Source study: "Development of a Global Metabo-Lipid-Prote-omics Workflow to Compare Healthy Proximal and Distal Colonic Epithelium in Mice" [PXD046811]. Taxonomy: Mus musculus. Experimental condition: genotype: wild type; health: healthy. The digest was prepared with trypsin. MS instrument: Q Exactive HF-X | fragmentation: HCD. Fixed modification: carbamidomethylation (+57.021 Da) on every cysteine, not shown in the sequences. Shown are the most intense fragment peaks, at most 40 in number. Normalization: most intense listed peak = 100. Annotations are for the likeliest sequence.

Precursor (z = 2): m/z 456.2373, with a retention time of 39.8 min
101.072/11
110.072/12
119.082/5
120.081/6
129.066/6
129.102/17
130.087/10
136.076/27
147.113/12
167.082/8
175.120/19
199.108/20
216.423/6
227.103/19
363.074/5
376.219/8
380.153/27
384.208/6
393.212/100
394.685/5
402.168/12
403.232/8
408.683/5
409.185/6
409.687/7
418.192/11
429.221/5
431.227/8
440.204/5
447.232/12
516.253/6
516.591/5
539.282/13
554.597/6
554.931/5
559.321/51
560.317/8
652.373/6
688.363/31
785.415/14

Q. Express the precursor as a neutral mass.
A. The value is 910.460 Da, the product of (m/z − 1.00728) and 2.

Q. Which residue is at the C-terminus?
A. Lysine (K)

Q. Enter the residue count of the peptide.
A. 8 residues.

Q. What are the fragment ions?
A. 136.076 is immonium Y | 129.102 is y1-H2O | 539.282 is y5 | 147.113 is y1 | 447.232 is parent-H2O 2+ | 101.072 is a1 | 130.087 is y1-NH3 | 376.219 is y4 | 652.373 is y6

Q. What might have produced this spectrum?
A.
1) QMIYSAAK	99%